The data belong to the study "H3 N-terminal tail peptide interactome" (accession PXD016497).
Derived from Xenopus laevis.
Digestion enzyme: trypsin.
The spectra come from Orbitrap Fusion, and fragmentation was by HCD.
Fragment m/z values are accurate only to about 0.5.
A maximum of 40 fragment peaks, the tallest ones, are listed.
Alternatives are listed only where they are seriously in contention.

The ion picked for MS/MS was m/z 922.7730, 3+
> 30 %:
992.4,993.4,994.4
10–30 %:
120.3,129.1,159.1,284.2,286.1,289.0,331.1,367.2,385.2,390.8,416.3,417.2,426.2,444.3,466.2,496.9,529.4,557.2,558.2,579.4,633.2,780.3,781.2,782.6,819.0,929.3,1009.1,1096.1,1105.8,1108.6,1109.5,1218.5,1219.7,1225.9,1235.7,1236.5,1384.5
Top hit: ASGDLIPWTVSEQFQDPDFGSLSGGR 90%
Error: +1.4 ppm
Share of listed intensity explained: 46%
Backbone bonds with an ion: 8 of 25
Measured neutral mass: 2765.297 Da
Residues whose order the peaks leave open: A1-D4, P7-F14, Q15-D16, P17-D18, S21-R26
Marked peaks: 289.0 y3 or y6^2; 331.1 b4; 390.8 y8^2; 426.2 b5-18; 444.3 b5; 496.9 y10^2; 557.2 b6; 633.2 y7; 780.3 y8; 992.4 y10; 993.4 y10 M+1; 1096.1 b20^2; 1105.8 y20^2; 1218.5 y22^2; 1235.7 y12